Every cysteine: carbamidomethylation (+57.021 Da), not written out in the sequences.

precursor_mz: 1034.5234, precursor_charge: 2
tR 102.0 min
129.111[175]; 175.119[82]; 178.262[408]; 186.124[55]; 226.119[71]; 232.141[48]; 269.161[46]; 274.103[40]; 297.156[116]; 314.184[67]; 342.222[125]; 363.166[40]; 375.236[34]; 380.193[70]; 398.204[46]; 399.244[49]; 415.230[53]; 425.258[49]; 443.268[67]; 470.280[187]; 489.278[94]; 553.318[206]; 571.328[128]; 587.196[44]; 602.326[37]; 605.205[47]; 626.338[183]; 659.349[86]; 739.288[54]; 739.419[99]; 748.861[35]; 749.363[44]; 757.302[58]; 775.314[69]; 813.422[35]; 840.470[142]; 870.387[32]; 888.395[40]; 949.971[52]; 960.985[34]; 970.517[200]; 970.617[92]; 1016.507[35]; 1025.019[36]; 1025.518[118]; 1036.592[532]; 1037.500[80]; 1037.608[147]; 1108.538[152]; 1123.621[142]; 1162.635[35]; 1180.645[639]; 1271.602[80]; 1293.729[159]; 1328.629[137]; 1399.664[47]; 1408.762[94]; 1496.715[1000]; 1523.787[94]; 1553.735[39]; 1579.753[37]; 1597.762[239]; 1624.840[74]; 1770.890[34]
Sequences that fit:
- GLSGETDDIGSPVTLHNSIR (weak)
- GLSGETDDIGSPVTLHNSLR (weak)
These differ only by I and L, which have the same mass.
Precursor neutral mass: 2067.032 Da
Ion assignments for the leading candidate:
129.111[175] = n/a; 175.119[82] = y1; 178.262[408] = n/a; 186.124[55] = n/a; 226.119[71] = n/a; 232.141[48] = n/a; 269.161[46] = n/a; 274.103[40] = int. SGE; 297.156[116] = b4-H2O; 314.184[67] = n/a; 342.222[125] = n/a; 363.166[40] = n/a; 375.236[34] = y3; 380.193[70] = n/a; 398.204[46] = n/a; 399.244[49] = n/a; 415.230[53] = n/a; 425.258[49] = n/a; 443.268[67] = n/a; 470.280[187] = n/a; 489.278[94] = y4; 553.318[206] = n/a; 571.328[128] = n/a; 587.196[44] = n/a; 602.326[37] = n/a; 605.205[47] = n/a; 626.338[183] = y5; 659.349[86] = n/a; 739.288[54] = n/a; 739.419[99] = y6; 748.861[35] = n/a; 749.363[44] = n/a; 757.302[58] = b8-H2O; 775.314[69] = b8; 813.422[35] = n/a; 840.470[142] = y7; 870.387[32] = b9-H2O; 888.395[40] = b9; 949.971[52] = n/a; 960.985[34] = n/a; 970.517[200] = n/a; 970.617[92] = n/a; 1016.507[35] = n/a; 1025.019[36] = n/a; 1025.518[118] = prec-H2O²⁺; 1036.592[532] = y9; 1037.500[80] = n/a; 1037.608[147] = n/a; 1108.538[152] = n/a; 1123.621[142] = y10; 1162.635[35] = y11-H2O; 1180.645[639] = y11; 1271.602[80] = n/a; 1293.729[159] = y12; 1328.629[137] = n/a; 1399.664[47] = n/a; 1408.762[94] = y13; 1496.715[1000] = n/a; 1523.787[94] = y14; 1553.735[39] = n/a; 1579.753[37] = b16; 1597.762[239] = n/a; 1624.840[74] = y15; 1770.890[34] = n/a

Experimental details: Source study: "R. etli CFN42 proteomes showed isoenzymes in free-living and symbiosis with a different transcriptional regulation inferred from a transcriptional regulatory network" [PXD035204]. The sample derives from Rhizobium etli CFN 42. Sample conditions: strain: CFN42; material: free-living cells; setting: free-living culture; time: 6 h growth; medium: minimal medium with ammonium chloride and succinate. Digestion was done with trypsin. Spectra were recorded on LTQ using HCD fragmentation.